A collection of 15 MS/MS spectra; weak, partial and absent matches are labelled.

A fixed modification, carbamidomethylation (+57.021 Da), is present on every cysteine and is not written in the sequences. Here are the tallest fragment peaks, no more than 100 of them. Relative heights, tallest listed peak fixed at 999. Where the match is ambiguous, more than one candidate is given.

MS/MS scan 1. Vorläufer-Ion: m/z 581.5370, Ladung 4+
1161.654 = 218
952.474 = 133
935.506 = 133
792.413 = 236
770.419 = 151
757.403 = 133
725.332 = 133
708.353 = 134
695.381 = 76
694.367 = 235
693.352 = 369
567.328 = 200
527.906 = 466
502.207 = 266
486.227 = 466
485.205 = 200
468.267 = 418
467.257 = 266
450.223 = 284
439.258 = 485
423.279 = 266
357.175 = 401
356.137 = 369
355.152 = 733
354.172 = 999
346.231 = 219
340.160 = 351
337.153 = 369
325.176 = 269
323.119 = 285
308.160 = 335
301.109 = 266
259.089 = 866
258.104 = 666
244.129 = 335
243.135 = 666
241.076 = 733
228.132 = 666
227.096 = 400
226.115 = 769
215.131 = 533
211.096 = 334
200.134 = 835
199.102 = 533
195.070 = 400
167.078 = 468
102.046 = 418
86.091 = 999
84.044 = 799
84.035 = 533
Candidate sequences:
- NLEEPQQLLETLADNLPEQE, probability 90%
Formula: C99H159N25O39 | Mass error: -1.6 ppm | Organism: Bacillus subtilis
Peak assignments: [(502.207, "y4+"), (228.132, "b2+"), (357.175, "b3+"), (486.227, "b4+"), (952.474, "b8+"), (258.104, "y2-H2O+"), (259.089, "y2-NH3+"), (84.044, "E-H2O immonium")]

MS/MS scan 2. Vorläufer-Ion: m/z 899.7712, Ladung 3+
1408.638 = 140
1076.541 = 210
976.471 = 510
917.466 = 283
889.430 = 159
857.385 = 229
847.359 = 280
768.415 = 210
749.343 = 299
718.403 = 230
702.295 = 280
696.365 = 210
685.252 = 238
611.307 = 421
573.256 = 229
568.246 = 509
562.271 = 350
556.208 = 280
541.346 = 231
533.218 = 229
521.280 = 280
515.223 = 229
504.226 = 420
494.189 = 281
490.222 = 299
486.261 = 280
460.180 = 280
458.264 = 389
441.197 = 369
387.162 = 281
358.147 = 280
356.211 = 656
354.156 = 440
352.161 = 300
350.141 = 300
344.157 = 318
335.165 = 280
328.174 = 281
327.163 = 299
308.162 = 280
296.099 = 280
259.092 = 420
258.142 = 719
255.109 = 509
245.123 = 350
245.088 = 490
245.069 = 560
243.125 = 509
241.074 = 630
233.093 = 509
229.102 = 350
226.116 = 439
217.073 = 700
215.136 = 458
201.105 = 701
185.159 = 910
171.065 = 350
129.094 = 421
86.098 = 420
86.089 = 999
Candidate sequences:
- LTDSEATNLIYDLLAGM[+15.9949]NNVEAGEK, probability 60%
- other, probability 40%
Peak assignments: [(504.226, "y9++"), (568.246, "y11++"), (1076.541, "y20++"), (215.136, "b2+"), (258.142, "y2-H2O+"), (86.098, "L/I immonium")]

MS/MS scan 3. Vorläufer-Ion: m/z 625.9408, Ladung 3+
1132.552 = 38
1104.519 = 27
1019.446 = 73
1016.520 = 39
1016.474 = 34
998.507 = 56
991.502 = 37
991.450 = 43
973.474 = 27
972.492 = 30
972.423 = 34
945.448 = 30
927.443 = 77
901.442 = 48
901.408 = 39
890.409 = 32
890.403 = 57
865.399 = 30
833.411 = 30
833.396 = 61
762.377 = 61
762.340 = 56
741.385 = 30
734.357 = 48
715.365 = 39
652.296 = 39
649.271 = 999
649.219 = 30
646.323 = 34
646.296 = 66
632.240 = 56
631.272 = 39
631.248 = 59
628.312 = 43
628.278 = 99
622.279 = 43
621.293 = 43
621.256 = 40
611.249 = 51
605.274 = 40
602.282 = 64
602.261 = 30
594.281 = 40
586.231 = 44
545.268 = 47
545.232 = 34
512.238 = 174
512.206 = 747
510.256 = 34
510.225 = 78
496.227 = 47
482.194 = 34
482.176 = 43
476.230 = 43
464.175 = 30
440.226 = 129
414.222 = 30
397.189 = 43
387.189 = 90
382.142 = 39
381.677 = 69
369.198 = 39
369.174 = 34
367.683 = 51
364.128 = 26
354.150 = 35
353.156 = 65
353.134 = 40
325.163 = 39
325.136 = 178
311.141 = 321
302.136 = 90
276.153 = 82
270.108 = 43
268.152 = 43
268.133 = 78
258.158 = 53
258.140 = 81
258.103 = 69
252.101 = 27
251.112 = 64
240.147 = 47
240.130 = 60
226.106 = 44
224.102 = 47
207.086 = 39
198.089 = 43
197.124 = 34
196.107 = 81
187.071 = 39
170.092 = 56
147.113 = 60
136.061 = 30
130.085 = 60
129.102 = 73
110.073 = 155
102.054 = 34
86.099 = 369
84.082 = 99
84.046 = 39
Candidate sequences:
- [-17.0265]-QREDHIAGEITS[+79.9663]AEEK, probability 60%
- [-17.0265]-QREDHIAGEIT[+79.9663]SAEEK, probability 35%
Positional isomers that this scan does not fully resolve.
Organism: Bacillus subtilis
Peak assignments (first sequence): [(147.113, "y1+"), (276.153, "y2+"), (476.230, "y4+"), (397.189, "b3+"), (512.206, "b4+"), (649.271, "b5+"), (325.136, "b5++"), (762.340, "b6+"), (381.677, "b6++"), (833.396, "b7+"), (890.409, "b8+"), (1019.446, "b9+"), (510.225, "b9++"), (1132.552, "b10+"), (129.102, "y1-H2O+"), (130.085, "y1-NH3+"), (258.140, "y2-H2O+"), (387.189, "y3-H2O+"), (646.296, "y6-H3PO4+"), (364.128, "y6-NH3++"), (945.448, "y9-H3PO4+"), (1016.474, "y10-H3PO4+"), (605.274, "y11-H2O++"), (251.112, "b2-NH3+"), (631.248, "b5-H2O+"), (632.240, "b5-NH3+"), (240.147, "a2+"), (734.357, "a6+"), (991.450, "a9+"), (187.071, "GE internal"), (84.082, "K-NH3 immonium"), (86.099, "L/I immonium"), (102.054, "E immonium"), (110.073, "H immonium")]

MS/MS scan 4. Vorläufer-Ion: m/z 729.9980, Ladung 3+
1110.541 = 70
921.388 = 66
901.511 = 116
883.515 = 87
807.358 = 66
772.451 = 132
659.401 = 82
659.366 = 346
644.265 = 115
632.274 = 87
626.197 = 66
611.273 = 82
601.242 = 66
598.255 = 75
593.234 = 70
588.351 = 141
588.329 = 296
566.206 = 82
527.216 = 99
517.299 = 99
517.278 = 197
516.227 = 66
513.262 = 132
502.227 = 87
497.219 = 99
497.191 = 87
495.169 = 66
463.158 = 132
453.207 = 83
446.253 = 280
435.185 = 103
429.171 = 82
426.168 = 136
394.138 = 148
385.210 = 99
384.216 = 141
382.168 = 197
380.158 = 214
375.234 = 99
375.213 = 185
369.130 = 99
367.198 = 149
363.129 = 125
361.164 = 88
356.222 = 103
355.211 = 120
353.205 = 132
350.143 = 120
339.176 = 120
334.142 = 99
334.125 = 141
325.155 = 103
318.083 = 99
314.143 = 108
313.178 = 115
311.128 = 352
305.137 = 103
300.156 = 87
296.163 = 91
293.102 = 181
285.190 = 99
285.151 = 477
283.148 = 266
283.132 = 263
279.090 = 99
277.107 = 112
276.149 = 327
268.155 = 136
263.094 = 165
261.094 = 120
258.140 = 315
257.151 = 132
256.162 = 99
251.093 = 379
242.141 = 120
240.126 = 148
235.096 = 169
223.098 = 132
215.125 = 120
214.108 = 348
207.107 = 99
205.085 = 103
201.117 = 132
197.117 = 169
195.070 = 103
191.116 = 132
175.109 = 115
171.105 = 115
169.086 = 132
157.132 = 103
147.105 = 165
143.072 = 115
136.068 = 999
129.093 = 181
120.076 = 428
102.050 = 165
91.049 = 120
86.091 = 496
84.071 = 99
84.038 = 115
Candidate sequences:
- FYAFDYDDSYEIAAAAVEK, probability 90%
Formula: C102H138N20O34 | Mass error: +1.7 ppm | Organism: Bacillus subtilis
Peak assignments: [(276.149, "y2+"), (446.253, "y4+"), (517.299, "y5+"), (588.329, "y6+"), (659.366, "y7+"), (772.451, "y8+"), (382.168, "b3+"), (644.265, "b5+"), (258.140, "y2-H2O+")]

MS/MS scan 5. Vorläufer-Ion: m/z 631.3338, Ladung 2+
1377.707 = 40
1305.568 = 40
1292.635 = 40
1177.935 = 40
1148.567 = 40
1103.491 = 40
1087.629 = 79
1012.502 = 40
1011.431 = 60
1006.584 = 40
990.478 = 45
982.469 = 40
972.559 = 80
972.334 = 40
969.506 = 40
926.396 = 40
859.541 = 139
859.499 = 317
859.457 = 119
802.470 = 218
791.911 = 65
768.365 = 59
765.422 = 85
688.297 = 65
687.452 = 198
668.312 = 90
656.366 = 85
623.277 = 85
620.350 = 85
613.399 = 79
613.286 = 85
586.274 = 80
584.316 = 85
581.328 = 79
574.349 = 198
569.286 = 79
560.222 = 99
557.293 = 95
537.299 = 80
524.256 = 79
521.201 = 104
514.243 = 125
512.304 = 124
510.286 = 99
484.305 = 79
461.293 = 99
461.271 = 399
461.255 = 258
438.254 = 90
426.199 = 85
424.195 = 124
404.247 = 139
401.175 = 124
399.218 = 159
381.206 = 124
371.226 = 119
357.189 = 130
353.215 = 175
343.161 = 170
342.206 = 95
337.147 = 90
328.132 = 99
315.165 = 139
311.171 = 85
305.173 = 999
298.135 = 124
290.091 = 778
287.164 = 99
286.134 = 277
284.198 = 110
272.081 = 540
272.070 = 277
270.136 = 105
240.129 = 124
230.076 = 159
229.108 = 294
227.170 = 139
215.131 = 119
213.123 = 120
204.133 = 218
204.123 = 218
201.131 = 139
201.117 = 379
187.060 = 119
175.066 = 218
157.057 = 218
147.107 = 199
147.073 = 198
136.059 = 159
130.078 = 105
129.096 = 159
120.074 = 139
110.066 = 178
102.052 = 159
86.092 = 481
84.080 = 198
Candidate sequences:
- SSDLGDLIGVTGK, probability 90%
Formula: C53H92N14O21 | Mass error: -2.5 ppm | Organism: Bacillus subtilis
Peak assignments: [(204.133, "y2+"), (404.247, "y4+"), (461.271, "y5+"), (574.349, "y6+"), (687.452, "y7+"), (802.470, "y8+"), (859.499, "y9+"), (972.559, "y10+"), (84.080, "K-NH3 immonium")]

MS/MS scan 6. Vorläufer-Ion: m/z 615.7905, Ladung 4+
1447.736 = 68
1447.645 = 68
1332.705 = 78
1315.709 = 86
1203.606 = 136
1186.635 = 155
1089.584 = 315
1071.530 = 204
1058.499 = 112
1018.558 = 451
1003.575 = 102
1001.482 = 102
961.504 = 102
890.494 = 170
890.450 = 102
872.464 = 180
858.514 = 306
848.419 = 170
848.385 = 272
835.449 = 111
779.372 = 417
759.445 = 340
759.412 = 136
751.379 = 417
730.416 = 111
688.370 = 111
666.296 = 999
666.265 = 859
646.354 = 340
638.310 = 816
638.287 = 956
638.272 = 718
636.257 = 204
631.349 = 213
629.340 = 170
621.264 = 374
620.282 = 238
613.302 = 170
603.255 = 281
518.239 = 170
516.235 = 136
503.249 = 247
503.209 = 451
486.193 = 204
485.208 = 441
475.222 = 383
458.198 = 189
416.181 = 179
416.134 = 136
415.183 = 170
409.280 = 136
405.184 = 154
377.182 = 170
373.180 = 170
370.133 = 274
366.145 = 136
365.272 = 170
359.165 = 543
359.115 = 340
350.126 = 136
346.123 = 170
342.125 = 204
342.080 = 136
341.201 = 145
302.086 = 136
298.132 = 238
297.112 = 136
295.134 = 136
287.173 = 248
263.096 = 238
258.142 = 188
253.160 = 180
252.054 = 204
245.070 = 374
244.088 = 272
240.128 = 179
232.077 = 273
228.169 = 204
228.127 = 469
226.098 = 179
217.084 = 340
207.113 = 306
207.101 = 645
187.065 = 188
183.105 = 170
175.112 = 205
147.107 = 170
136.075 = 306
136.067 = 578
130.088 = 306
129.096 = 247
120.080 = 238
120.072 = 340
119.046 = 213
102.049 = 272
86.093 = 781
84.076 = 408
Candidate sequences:
- RSDGSYISFDENACVIIRDDK, probability 90%
Formula: C103H162N30O38S | Mass error: -2.4 ppm | Organism: Bacillus subtilis
Peak assignments: [(646.354, "y5+"), (759.445, "y6+"), (858.514, "y7+"), (1089.584, "y9+"), (1203.606, "y10+"), (359.165, "b3+"), (416.181, "b4+"), (666.296, "b6+"), (779.372, "b7+"), (130.088, "y1-NH3+"), (516.235, "y4-NH3+"), (485.208, "b5-H2O+"), (486.193, "b5-NH3+"), (848.385, "b8-H2O+"), (751.379, "a7+"), (120.080, "F immonium"), (136.075, "Y immonium")]

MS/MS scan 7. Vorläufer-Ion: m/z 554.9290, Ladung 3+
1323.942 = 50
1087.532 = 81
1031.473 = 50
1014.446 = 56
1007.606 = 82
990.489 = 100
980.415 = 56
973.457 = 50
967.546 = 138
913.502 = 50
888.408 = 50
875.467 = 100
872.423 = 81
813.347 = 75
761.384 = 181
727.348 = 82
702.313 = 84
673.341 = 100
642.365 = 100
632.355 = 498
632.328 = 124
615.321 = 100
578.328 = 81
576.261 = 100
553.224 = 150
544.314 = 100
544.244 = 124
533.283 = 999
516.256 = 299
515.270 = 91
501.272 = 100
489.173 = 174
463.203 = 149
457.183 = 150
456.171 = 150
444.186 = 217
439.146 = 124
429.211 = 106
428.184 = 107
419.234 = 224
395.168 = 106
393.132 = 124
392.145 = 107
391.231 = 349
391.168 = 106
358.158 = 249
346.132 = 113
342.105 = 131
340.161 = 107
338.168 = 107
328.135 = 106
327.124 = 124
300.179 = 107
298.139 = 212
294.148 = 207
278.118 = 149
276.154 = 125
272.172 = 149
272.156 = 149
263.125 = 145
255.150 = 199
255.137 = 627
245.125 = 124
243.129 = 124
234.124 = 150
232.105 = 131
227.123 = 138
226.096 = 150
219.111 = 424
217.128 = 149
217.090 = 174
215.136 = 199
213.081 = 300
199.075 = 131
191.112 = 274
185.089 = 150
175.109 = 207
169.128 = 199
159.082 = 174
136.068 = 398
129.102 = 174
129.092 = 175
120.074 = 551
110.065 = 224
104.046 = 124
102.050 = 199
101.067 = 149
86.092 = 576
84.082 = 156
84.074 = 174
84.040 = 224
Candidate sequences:
- FAIEDPDNEVNFPR, probability 99%
Formula: C74H107N19O25 | Mass error: -2.0 ppm | Organism: Bacillus subtilis
Peak assignments: [(272.172, "y2+"), (419.234, "y3+"), (533.283, "y4+"), (632.355, "y5+"), (761.384, "y6+"), (1087.532, "y9+"), (219.111, "b2+"), (576.261, "b5+"), (515.270, "y4-H2O+"), (516.256, "y4-NH3+"), (615.321, "y5-NH3+"), (429.211, "y7-H2O++"), (973.457, "y8-NH3+"), (358.158, "IED internal"), (456.171, "PDNE internal")]

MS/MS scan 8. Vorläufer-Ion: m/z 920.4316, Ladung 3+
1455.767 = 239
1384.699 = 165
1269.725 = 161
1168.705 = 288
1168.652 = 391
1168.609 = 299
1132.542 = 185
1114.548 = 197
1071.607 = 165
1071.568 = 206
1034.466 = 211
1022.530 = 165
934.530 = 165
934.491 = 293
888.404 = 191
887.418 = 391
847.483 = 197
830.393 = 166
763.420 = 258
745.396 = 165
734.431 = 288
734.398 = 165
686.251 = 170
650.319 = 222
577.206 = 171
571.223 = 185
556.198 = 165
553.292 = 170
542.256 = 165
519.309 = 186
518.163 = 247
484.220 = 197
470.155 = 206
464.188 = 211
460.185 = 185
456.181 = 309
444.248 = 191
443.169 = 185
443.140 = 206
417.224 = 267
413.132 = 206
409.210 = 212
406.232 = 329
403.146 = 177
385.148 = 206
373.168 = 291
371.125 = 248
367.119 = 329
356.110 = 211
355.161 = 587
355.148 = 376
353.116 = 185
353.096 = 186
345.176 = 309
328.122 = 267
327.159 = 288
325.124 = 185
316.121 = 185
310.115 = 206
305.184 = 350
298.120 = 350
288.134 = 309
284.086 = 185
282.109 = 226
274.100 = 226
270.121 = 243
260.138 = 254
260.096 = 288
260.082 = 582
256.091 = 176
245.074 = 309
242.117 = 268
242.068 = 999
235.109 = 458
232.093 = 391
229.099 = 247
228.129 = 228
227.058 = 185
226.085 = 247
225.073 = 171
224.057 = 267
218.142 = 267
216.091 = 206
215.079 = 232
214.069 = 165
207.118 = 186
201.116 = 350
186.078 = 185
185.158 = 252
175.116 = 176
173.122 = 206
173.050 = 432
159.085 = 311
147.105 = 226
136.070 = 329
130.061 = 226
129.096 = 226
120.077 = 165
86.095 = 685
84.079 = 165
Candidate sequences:
- DGSIVEWTGDEDADTPHSITNITSAK, probability 90%
Formula: C116H179N31O47 | Mass error: +5.8 ppm | Organism: Bacillus subtilis
Peak assignments: [(305.184, "y3+"), (406.232, "y4+"), (519.309, "y5+"), (734.398, "y7+"), (847.483, "y8+"), (934.530, "y9+"), (1071.568, "y10+"), (1168.652, "y11+"), (1384.699, "y13+"), (1455.767, "y14+"), (260.082, "b3+"), (373.168, "b4+"), (888.404, "b8+"), (355.161, "b4-H2O+"), (232.093, "a3+"), (345.176, "a4+"), (86.095, "L/I immonium")]

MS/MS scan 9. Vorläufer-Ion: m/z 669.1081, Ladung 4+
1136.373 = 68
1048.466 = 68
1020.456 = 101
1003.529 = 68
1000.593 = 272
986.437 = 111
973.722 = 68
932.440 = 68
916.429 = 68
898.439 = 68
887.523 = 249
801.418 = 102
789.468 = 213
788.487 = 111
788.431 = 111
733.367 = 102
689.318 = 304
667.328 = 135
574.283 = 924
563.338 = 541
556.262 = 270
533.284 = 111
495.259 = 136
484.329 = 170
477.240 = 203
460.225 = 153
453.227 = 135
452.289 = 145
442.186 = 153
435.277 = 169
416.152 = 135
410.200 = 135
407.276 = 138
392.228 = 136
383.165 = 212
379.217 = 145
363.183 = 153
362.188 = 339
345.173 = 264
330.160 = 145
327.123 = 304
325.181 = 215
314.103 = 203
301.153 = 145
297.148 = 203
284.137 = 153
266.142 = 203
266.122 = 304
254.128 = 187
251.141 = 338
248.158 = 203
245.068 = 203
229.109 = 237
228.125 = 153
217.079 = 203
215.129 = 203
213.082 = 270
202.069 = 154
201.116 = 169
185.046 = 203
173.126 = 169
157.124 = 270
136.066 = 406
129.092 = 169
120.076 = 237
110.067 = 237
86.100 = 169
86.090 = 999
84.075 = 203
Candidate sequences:
- AILHQPQVLILDESLSNIDPDNTK, probability 90%
Formula: C117H193N31O40 | Mass error: +0.4 ppm | Organism: Bacillus subtilis
Peak assignments: [(248.158, "y2+"), (574.283, "y5+"), (689.318, "y6+"), (916.429, "y8+"), (435.277, "b4+"), (563.338, "b5+"), (788.431, "b7+"), (887.523, "b8+"), (1000.593, "b9+"), (345.173, "y3-NH3+"), (556.262, "y5-H2O+"), (898.439, "y8-H2O+"), (986.437, "y9-NH3+"), (407.276, "a4+")]

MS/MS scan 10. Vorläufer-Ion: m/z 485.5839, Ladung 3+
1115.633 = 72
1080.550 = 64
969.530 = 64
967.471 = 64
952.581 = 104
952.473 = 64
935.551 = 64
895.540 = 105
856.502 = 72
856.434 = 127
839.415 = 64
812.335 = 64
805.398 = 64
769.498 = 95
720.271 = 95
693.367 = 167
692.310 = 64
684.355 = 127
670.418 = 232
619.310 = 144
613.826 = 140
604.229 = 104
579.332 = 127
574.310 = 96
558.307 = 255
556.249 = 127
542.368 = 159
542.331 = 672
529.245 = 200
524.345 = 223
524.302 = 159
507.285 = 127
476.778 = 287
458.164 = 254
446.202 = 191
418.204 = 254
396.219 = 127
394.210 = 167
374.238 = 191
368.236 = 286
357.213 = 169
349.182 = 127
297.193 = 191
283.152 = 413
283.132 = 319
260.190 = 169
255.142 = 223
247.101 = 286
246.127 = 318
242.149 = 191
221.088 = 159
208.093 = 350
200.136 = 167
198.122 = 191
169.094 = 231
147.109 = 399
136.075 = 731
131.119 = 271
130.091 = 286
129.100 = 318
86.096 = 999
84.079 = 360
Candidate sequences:
- IQYGGS[+79.9663]VKPANIK, probability 98%
Formula: C62H104N17O21P | Mass error: -2.2 ppm | Organism: Bacillus subtilis
Peak assignments: [(374.238, "y3+"), (542.331, "y5+"), (670.418, "y6+"), (769.498, "y7+"), (242.149, "b2+"), (357.213, "y3-NH3+"), (895.540, "y9-H3PO4+"), (476.778, "y10-H3PO4++"), (1115.633, "y11-H3PO4+"), (558.307, "y11-H3PO4++"), (297.193, "KPA internal"), (84.079, "K-NH3 immonium"), (86.096, "L/I immonium"), (136.075, "Y immonium")]

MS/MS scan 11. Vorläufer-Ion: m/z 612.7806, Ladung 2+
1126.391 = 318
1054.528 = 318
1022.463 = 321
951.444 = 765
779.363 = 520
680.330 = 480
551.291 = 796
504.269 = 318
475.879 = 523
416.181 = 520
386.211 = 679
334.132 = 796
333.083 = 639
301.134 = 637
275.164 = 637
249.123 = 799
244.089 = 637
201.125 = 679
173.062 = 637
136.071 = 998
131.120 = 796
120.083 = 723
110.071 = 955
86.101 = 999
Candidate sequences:
- LCGDVEFEGAK, probability 90%
Formula: C52H81N13O19S | Mass error: -2.1 ppm | Organism: Bacillus subtilis
Peak assignments: [(551.291, "y5+"), (680.330, "y6+"), (951.444, "y9+"), (201.125, "y2-NH3+"), (333.083, "CGD internal"), (120.083, "F immonium")]

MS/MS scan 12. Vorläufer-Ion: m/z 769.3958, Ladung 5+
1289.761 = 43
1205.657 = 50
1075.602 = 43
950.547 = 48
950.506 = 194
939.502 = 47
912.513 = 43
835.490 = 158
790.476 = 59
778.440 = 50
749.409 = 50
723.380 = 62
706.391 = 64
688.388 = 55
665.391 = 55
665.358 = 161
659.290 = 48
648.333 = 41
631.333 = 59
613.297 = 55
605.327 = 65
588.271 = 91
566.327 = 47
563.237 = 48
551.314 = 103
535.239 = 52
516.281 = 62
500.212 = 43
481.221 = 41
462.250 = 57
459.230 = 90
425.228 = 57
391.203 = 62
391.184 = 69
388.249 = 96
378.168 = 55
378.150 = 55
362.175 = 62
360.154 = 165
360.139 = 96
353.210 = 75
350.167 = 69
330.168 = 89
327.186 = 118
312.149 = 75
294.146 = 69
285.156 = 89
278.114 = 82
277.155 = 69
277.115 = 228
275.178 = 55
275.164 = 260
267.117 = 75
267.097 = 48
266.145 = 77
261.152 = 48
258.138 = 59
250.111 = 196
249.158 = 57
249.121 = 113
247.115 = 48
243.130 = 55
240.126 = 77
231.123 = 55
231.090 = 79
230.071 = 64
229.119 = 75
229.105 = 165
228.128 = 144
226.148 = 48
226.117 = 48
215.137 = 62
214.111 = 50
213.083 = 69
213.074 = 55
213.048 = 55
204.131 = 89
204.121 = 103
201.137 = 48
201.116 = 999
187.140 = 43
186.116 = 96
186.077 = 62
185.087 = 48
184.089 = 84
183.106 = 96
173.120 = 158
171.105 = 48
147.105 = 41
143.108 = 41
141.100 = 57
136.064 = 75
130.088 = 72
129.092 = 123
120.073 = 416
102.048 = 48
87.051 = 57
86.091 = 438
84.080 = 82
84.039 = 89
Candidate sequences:
- DLFETVLNVEKPKHELTIEEADNDLDGLNYLAGK, probability 60%
- other, probability 40%
Peak assignments: [(204.131, "y2+"), (275.164, "y3+"), (388.249, "y4+"), (551.314, "y5+"), (665.358, "y6+"), (778.440, "y7+"), (950.506, "y9+"), (229.119, "b2+"), (130.088, "y1-NH3+"), (258.138, "y3-NH3+"), (186.116, "y4-NH3++"), (648.333, "y6-NH3+"), (588.271, "b5-H2O+"), (84.080, "K-NH3 immonium")]

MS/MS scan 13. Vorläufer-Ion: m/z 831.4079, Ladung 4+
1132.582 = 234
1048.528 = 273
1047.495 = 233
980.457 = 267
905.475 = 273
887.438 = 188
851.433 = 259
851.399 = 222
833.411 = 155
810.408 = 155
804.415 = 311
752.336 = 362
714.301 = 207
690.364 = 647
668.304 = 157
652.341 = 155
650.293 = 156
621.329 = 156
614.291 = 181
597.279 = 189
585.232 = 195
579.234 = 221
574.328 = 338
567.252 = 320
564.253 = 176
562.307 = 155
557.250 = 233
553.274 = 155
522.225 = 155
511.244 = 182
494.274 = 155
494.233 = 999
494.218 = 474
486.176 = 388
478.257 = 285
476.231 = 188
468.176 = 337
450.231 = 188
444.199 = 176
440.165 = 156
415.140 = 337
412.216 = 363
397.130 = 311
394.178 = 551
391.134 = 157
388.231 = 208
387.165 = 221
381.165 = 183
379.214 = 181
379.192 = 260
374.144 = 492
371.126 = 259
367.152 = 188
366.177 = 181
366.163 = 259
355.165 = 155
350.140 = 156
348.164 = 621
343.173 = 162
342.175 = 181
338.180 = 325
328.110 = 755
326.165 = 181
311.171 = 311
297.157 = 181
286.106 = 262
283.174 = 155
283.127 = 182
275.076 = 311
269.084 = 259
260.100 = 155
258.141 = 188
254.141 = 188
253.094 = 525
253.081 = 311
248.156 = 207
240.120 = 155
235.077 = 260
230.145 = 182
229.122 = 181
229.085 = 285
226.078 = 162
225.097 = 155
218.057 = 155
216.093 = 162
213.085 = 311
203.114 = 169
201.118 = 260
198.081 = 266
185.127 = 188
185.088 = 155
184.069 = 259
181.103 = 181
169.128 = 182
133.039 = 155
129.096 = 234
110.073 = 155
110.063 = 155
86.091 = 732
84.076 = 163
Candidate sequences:
- HDIQPVNTINNGAIASIPDDSAVEVNCVMTK, probability 90%
Formula: C139H228N40O50S2 | Mass error: +1.7 ppm | Organism: Bacillus subtilis
Peak assignments: [(248.156, "y2+"), (752.336, "y6+"), (851.399, "y7+"), (980.457, "y8+"), (253.094, "b2+"), (366.177, "b3+"), (494.233, "b4+"), (690.364, "b6+"), (804.415, "b7+"), (1132.582, "b10+"), (230.145, "y2-H2O+"), (833.411, "y7-H2O+"), (668.304, "y12-NH3++"), (348.164, "b3-H2O+"), (476.231, "b4-H2O+"), (887.438, "b8-H2O+"), (225.097, "a2+"), (338.180, "a3+"), (311.171, "PVN internal"), (342.175, "INN internal"), (110.073, "H immonium")]

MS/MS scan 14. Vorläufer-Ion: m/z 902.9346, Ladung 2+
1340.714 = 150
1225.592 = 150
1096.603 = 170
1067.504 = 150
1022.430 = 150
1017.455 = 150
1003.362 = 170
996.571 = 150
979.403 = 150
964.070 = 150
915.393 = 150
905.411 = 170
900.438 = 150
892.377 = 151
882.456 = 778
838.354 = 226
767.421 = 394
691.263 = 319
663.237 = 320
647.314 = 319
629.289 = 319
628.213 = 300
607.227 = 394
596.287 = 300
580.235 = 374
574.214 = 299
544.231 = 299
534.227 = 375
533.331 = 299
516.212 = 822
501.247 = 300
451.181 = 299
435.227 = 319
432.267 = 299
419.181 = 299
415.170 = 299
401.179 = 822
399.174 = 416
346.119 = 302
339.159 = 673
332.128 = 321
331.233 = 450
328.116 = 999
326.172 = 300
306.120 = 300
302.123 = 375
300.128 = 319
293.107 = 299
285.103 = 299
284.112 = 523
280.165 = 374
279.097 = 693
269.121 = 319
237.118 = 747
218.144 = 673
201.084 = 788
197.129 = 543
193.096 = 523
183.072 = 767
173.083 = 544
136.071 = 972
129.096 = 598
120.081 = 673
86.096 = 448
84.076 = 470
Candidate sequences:
- EATYDETIDSFTTIAK, probability 90%
Formula: C79H121N17O31 | Mass error: +7.3 ppm | Organism: Bacillus subtilis
Peak assignments: [(331.233, "y3+"), (533.331, "y5+"), (767.421, "y7+"), (882.456, "y8+"), (1096.603, "y10+"), (201.084, "b2+"), (580.235, "b5+"), (691.263, "b6-H2O+"), (86.096, "L/I immonium"), (120.081, "F immonium")]

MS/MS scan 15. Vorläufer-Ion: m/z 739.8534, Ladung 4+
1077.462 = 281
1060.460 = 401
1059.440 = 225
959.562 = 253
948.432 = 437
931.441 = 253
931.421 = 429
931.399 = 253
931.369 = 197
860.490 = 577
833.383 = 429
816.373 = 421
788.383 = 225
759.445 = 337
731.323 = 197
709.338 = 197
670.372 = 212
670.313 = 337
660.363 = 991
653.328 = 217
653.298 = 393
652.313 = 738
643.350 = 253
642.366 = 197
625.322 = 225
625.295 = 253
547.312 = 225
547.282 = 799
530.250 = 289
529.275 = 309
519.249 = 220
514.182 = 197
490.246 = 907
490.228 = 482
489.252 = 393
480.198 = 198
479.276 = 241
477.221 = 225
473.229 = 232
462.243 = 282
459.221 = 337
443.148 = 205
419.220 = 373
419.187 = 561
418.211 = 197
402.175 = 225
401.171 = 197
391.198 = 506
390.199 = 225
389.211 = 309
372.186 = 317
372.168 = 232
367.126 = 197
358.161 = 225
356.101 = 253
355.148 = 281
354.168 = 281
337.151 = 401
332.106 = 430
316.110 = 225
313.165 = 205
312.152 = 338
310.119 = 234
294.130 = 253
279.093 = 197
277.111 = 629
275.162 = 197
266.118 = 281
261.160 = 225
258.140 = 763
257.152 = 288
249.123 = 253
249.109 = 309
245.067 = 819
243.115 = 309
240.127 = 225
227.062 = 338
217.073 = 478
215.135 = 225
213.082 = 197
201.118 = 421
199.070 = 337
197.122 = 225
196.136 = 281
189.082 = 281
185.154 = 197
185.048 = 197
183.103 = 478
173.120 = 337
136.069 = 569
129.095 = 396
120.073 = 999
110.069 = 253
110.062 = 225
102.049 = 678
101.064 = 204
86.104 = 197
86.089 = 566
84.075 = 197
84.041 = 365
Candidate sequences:
- QLGHAYYDEASEDEIFEVTVIGTNQK, probability 90%
Formula: C130H194N32O47 | Mass error: +2.4 ppm | Organism: Bacillus subtilis
Peak assignments: [(389.211, "y3+"), (547.282, "y5+"), (660.363, "y6+"), (759.445, "y7+"), (860.490, "y8+"), (959.562, "y9+"), (833.383, "b7+"), (948.432, "b8+"), (1077.462, "b9+"), (258.140, "y2-NH3+"), (372.186, "y3-NH3+"), (473.229, "y4-NH3+"), (529.275, "y5-H2O+"), (530.250, "y5-NH3+"), (642.366, "y6-H2O+"), (643.350, "y6-NH3+"), (788.383, "y14-NH3++"), (489.252, "b5-H2O+"), (490.246, "b5-NH3+"), (652.313, "b6-H2O+"), (653.298, "b6-NH3+"), (816.373, "b7-NH3+"), (931.399, "b8-NH3+"), (1059.440, "b9-H2O+"), (332.106, "SED internal"), (358.161, "DEI internal"), (372.168, "HAY internal"), (390.199, "EIF internal"), (110.069, "H immonium")]

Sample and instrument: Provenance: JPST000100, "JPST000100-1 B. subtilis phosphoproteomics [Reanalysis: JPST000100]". The biological source of the sample is Bacillus subtilis. Proteins were cut into peptides with trypsin. Acquisition was done on TripleTOF 5600.